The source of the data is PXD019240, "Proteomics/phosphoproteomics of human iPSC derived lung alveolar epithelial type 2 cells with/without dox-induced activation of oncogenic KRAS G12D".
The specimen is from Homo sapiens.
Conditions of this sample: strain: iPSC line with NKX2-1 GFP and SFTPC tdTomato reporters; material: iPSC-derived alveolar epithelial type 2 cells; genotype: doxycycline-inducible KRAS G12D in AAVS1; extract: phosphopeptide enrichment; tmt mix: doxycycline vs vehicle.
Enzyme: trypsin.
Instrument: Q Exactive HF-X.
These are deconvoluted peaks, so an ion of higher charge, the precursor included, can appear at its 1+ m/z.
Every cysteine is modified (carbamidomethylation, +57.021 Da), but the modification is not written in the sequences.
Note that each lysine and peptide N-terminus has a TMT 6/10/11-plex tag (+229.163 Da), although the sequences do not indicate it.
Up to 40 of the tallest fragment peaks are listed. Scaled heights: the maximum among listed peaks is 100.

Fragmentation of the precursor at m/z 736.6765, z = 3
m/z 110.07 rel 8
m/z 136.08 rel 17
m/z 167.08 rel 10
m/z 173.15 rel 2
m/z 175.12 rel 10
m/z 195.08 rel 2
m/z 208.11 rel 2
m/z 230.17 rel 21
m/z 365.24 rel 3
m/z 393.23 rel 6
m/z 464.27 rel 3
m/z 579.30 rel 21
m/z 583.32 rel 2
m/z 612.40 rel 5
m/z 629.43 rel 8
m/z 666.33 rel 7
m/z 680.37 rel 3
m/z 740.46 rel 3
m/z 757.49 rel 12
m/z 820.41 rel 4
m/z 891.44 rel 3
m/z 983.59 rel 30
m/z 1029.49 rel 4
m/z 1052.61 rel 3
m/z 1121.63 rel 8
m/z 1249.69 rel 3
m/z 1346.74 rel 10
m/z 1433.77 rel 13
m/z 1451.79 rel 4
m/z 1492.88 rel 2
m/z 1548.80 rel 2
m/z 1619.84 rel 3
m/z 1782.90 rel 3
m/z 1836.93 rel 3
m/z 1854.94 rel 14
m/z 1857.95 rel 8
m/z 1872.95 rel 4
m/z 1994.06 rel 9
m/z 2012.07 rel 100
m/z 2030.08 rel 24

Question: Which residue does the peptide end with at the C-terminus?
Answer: Arginine (R).

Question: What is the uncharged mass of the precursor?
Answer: The value is 2207.008 Da, the product of (m/z − 1.00728) and 3.

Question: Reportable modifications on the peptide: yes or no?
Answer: Yes - phosphorylation on S8 and phosphorylation on S9.

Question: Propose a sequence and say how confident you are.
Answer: YADSPGAS(ph)S(ph)PEQPKR
Conf.: firm

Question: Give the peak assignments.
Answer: 983.59 y6 | 230.17 tag ion | 579.30 b3 | 136.08 Imm-Y | 757.49 y4 | 175.12 y1 | 629.43 y3 | 666.33 b4 | 393.23 b1 | 612.40 y3-NH3 | 820.41 b6 | 365.24 a1 | 464.27 b2 | 740.46 y4-NH3 | 1052.61 y7-H3PO4 | 891.44 b7

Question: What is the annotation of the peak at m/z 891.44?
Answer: m/z: 891.44 | Ion: b7 | Description: the first 7 residues (YADSPGA), charge 1+